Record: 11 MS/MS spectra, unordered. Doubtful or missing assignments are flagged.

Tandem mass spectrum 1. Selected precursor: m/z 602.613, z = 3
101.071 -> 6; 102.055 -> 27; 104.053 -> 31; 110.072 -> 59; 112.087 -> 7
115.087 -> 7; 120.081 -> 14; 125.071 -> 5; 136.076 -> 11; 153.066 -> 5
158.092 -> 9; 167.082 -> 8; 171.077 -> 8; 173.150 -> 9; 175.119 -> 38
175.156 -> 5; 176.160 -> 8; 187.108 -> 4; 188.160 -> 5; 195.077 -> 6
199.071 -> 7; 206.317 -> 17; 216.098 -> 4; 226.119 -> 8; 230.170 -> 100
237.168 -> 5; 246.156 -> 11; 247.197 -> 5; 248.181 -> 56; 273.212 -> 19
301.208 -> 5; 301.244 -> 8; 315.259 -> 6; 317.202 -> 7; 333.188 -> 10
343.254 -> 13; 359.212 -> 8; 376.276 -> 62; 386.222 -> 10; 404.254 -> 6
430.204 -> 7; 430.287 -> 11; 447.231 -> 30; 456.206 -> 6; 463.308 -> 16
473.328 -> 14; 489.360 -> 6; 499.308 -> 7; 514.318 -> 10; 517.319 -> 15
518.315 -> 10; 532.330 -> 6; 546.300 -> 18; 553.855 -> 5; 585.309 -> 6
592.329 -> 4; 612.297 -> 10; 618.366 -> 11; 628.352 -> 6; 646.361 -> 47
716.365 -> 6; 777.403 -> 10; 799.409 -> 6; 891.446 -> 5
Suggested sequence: (tmt)-LSSEMNTS(ph)TVNSAR
Certainty: 60%
Other possibilities: (tmt)-LSSEMNTST(ph)VNSAR (confidence 25%); (tmt)-LSSEMNT(ph)STVNSAR (confidence 10%)
Protein: Lamin-B1 (LMNB1, P20700)
Peak identities (first sequence):
175.119,y1
246.156,y2
333.188,y3
447.231,y4
546.300,y5
343.254,b1
430.287,b2
517.319,b3
646.361,b4
777.403,b5
891.446,b6
158.092,y1-NH3
430.204,y4-NH3
716.365,y7-H3PO4
499.308,b3-H2O
628.352,b4-H2O
315.259,a1
618.366,a4
102.055,Imm-E
104.053,Imm-M
112.087,Imm-R-NH3
230.170,cleaved tag
518.315,b3 M+1

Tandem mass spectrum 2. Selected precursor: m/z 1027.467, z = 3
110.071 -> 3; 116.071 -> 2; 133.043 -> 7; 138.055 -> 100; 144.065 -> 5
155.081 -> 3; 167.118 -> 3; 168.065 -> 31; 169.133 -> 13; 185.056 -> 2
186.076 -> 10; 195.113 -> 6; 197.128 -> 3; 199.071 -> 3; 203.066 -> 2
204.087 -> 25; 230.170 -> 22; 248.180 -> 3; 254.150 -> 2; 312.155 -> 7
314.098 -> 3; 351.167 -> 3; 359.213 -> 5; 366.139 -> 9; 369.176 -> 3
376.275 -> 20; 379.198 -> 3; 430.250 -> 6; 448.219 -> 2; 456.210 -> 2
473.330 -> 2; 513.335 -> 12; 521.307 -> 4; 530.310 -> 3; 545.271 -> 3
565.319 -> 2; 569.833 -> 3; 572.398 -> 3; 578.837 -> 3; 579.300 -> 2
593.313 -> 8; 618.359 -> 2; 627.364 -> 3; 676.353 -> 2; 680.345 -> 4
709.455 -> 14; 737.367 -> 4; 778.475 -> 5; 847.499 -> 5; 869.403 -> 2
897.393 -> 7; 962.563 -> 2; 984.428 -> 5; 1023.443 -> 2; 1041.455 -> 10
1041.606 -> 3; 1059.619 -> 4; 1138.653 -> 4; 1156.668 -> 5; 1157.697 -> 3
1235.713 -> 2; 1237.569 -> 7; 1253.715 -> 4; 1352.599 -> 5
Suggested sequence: unknown

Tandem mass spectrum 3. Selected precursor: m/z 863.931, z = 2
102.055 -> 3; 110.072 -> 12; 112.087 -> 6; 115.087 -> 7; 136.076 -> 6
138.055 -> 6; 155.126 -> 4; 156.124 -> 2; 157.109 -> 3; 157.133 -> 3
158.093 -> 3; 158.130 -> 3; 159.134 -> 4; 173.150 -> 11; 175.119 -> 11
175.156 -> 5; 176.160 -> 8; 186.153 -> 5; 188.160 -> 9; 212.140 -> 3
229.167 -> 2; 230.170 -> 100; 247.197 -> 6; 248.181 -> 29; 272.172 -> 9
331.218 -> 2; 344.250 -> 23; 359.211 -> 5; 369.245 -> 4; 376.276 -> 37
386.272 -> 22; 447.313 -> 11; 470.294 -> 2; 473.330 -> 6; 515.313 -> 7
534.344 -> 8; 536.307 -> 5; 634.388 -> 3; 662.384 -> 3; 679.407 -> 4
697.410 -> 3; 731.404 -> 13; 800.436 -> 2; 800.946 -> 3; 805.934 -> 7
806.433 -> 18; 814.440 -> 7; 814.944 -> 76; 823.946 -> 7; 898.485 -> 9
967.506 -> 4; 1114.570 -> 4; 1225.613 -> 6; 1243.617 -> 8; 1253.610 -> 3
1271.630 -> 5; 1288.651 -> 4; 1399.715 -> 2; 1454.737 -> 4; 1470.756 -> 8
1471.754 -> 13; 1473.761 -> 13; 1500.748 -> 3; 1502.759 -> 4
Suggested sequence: (tmt)-REFS(ph)GGSYSAK(tmt)
Certainty: 65%
Other possibilities: (tmt)-REFSGGS(ph)YSAK(tmt) (confidence 30%)
Protein: Serine/threonine-protein kinase MRCK alpha (CDC42BPA, Q5VT25)
Peak identities (first sequence):
376.276,y1
447.313,y2
534.344,y3
697.410,y4
898.485,y7
386.272,b1
515.313,b2
662.384,b3
679.407,y4-H2O
967.506,y8-H3PO4
1114.570,y9-H3PO4
1243.617,y10-H3PO4
731.404,b4-H3PO4
1253.610,b10-H3PO4
634.388,a3
814.944,precursor-H3PO4++
102.055,Imm-E
112.087,Imm-R-NH3
136.076,Imm-Y
230.170,cleaved tag

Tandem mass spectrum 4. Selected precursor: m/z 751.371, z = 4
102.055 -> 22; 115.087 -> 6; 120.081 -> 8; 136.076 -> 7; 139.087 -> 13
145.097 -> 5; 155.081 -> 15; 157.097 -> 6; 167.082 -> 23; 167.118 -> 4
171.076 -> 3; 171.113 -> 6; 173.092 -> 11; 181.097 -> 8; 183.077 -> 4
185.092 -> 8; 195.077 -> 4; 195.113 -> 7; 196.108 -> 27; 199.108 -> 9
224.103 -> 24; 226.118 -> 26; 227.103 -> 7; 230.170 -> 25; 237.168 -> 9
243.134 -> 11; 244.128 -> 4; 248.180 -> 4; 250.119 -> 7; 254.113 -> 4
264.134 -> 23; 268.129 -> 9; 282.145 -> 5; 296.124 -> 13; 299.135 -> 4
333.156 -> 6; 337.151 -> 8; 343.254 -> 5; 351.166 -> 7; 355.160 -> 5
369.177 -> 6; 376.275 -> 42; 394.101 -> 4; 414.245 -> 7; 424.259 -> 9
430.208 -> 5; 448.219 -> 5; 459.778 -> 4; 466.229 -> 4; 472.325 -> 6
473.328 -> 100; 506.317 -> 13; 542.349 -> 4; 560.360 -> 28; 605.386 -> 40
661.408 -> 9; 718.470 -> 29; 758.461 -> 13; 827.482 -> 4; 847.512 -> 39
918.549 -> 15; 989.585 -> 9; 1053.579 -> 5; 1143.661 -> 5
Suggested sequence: not identified

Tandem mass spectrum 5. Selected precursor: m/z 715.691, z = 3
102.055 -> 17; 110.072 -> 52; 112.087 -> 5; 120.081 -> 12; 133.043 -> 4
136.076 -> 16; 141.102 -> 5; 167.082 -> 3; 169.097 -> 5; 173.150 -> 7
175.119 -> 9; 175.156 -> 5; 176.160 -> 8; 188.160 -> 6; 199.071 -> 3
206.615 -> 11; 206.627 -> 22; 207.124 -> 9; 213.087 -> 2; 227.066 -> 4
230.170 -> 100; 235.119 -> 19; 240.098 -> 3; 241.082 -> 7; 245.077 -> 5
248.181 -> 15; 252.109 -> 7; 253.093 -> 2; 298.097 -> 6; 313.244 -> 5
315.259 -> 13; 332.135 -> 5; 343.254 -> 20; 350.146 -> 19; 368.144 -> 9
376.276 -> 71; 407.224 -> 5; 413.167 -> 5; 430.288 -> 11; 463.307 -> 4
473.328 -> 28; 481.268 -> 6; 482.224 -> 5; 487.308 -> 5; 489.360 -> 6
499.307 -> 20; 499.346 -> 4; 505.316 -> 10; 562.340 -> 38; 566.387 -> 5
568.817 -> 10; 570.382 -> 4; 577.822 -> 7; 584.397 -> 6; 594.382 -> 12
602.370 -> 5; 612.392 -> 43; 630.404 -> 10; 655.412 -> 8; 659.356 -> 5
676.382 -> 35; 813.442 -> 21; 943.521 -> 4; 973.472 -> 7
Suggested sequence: (tmt)-ISS(ph)IPHDLC(cam)HNGEK(tmt)
Certainty: 98%
Protein: Stromal interaction molecule 2 (STIM2, Q9P246)
Peak identities:
376.276,y1
505.316,y2
562.340,y3
676.382,y4
813.442,y5
407.224,y5++
973.472,y6
343.254,b1
430.288,b2
487.308,y2-H2O
659.356,y4-NH3
499.307,b3-H3PO4
612.392,b4-H3PO4
481.268,b7-H3PO4++
315.259,a1
207.124,internal PH-CO
235.119,internal PH
252.109,internal HN
253.093,internal HD
298.097,internal C(cam)H
350.146,internal PHD
102.055,Imm-E
110.072,Imm-H
133.043,Imm-C(cam)
230.170,cleaved tag

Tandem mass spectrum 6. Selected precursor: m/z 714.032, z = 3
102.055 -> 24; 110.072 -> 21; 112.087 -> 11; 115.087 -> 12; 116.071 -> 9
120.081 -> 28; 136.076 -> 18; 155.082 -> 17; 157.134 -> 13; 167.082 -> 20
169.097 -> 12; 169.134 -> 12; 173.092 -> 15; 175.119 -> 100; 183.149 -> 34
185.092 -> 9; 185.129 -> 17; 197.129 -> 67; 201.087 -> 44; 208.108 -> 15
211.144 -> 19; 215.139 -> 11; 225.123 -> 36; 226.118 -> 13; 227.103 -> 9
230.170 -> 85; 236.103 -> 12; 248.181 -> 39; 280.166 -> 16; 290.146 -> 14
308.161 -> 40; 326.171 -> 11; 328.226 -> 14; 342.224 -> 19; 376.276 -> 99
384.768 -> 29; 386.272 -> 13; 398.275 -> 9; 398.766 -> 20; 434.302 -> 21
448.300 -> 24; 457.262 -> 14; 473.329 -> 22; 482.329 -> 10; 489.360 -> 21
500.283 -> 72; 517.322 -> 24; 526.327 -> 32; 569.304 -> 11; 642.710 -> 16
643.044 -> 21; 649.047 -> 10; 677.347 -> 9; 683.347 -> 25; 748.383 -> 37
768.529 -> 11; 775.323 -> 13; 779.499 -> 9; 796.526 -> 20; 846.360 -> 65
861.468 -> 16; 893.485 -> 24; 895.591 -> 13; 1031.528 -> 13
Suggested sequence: (tmt)-RIPSIVSS(ph)PLNS(ph)PLDR
Certainty: 65%
Other possibilities: (tmt)-RIPSIVS(ph)SPLNS(ph)PLDR (confidence 35%)
Protein: Nuclear pore complex protein Nup153 (NUP153, P49790)
Peak identities (first sequence):
175.119,y1
290.146,y2
500.283,y4
386.272,b1
342.224,b4++
796.526,b5
398.766,b5++
895.591,b6
448.300,b6++
569.304,y5-H3PO4
683.347,y6-H3PO4
893.485,y8-H3PO4
482.329,b2-NH3
779.499,b5-NH3
526.327,b8-H3PO4++
768.529,a5
326.171,internal PLD
112.087,Imm-R-NH3
230.170,cleaved tag

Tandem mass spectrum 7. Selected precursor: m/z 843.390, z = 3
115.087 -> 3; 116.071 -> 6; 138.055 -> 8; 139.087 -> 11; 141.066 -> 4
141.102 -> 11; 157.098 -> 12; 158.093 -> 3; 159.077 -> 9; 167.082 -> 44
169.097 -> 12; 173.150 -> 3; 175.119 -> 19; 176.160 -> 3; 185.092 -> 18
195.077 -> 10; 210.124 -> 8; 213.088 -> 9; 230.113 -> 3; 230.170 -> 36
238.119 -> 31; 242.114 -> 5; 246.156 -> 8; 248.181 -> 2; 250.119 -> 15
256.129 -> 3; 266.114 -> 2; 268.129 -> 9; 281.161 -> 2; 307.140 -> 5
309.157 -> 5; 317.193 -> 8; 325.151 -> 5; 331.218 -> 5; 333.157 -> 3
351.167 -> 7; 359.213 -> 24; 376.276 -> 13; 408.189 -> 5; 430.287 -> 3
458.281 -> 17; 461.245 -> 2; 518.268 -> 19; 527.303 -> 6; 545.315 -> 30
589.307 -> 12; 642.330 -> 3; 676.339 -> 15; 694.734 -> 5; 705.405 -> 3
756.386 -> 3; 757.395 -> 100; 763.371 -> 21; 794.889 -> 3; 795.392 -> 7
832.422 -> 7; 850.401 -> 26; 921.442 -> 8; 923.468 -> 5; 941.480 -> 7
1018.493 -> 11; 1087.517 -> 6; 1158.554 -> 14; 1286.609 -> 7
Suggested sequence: unknown

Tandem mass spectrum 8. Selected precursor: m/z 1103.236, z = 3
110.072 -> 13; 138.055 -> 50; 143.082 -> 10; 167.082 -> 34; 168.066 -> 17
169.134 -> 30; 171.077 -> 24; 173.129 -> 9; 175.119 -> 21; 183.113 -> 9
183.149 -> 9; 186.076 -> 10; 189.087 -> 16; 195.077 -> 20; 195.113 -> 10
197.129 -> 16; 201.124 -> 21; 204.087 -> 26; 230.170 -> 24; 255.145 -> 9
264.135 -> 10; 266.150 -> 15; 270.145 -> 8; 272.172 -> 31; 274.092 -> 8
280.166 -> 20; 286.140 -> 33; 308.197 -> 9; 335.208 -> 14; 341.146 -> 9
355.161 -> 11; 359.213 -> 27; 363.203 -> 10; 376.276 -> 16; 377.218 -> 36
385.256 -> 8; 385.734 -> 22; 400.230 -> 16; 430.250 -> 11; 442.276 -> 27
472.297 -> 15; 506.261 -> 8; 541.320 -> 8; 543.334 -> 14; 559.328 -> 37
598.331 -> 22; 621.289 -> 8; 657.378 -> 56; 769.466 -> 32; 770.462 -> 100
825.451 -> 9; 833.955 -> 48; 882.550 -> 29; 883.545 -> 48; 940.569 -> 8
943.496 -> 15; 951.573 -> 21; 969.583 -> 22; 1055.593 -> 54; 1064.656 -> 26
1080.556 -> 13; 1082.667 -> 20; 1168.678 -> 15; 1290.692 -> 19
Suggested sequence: (tmt)-ELSPLISLPS(ph)PVPPLS(ph)PIHSNQQTLPR at M+1
Certainty: 98%
Protein: AF4/FMR2 family member 1 (AFF1, P51825)
Peak identities:
175.119,y1
272.172,y2
385.256,y3
943.496,y8
1080.556,y9
1290.692,y11
359.213,b1
472.297,b2
559.328,b3
769.466,b5
882.550,b6
969.583,b7
1082.667,b8
255.145,y2-NH3
363.203,y6-NH3++
833.955,y15-H3PO4++
541.320,b3-H2O
951.573,b7-H2O
1064.656,b8-H2O
308.197,internal PPL
110.072,Imm-H
230.170,cleaved tag
770.462,b5 M+1
883.545,b6 M+1

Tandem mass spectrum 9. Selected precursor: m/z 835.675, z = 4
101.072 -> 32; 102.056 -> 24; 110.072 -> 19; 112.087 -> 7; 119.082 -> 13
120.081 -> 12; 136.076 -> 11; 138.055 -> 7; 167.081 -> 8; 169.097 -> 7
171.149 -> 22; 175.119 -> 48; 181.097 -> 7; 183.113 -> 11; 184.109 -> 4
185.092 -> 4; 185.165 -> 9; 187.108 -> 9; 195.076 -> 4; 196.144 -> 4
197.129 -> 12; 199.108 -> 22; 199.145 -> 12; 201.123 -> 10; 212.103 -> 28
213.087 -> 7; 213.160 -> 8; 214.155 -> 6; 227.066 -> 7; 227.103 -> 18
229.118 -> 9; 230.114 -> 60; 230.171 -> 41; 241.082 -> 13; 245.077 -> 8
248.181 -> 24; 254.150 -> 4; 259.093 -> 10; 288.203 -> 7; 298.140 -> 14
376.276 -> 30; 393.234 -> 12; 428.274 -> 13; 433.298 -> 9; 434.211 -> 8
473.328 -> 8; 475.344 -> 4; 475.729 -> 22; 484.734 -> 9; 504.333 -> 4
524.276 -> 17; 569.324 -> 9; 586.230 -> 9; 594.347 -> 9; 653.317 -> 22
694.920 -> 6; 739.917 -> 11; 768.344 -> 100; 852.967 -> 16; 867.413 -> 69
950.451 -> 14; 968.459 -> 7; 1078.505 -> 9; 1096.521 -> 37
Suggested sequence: (tmt)-YMEDVTQIVVEPEPTAEEK(tmt)PS(ph)PRR at M+1
Certainty: 95%
Protein: Protein phosphatase 1D (PPM1D, O15297)
Peak identities:
175.119,y1
428.274,y3
298.140,y4++
393.234,b1
524.276,b2
653.317,b3
768.344,b4
867.413,b5
968.459,b6
1096.521,b7
594.347,y5-H3PO4
739.917,y11-H3PO4++
852.967,y13-H3PO4++
950.451,b6-H2O
1078.505,b7-H2O
101.072,Imm-Q
102.056,Imm-E
112.087,Imm-R-NH3
136.076,Imm-Y
230.171,cleaved tag

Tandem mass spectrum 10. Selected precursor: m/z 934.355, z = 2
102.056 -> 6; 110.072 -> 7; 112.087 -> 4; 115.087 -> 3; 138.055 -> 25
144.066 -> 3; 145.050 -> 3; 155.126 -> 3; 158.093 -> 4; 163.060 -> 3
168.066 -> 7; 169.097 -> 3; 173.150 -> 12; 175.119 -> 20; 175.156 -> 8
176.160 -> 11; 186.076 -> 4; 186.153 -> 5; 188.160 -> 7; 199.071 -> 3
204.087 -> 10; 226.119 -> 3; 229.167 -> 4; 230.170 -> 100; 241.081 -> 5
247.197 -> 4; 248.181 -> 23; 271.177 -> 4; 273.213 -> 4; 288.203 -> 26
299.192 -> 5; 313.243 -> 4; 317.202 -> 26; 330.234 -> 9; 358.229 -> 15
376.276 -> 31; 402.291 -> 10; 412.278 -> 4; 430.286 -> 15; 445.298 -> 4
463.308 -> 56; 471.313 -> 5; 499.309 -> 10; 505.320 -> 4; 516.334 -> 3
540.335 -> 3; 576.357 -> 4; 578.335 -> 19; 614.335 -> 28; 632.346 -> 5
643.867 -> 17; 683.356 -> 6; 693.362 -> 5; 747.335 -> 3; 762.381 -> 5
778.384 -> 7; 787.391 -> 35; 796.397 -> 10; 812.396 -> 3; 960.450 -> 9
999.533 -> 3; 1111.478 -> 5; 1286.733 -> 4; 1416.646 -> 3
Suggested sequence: (tmt)-SLS(ph)DS(ph)ES(ph)DDSK(tmt)
Certainty: 99%
Protein: Chromobox protein homolog 3 (CBX3, Q13185)
Peak identities:
376.276,y1
463.308,y2
578.335,y3
693.362,y4
317.202,b1
430.286,b2
445.298,y2-H2O
762.381,y5-H3PO4
412.278,b2-H2O
499.309,b3-H3PO4
614.335,b4-H3PO4
402.291,a2
102.056,Imm-E
230.170,cleaved tag

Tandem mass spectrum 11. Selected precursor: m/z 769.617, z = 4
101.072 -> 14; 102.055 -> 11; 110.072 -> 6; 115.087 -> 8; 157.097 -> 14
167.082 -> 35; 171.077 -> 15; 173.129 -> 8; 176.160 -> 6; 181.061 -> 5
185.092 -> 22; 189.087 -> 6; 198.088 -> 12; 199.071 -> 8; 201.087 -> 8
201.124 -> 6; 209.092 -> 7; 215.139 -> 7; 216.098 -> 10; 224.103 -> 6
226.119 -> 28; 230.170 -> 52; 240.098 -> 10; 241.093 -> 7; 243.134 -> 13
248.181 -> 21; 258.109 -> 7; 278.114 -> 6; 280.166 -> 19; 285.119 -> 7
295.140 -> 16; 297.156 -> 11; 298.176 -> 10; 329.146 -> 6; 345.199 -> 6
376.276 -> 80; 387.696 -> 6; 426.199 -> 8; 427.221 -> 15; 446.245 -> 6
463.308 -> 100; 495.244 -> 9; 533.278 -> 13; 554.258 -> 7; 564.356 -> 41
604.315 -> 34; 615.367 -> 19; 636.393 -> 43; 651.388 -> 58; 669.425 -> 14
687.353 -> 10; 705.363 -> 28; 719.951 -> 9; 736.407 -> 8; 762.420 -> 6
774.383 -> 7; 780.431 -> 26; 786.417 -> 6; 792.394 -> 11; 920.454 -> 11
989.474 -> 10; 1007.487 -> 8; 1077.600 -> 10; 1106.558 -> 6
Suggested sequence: unknown

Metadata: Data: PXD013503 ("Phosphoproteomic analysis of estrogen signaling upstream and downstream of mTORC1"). Species: Homo sapiens. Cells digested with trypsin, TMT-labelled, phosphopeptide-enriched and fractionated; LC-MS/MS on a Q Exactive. Note that the instrument was Q Exactive.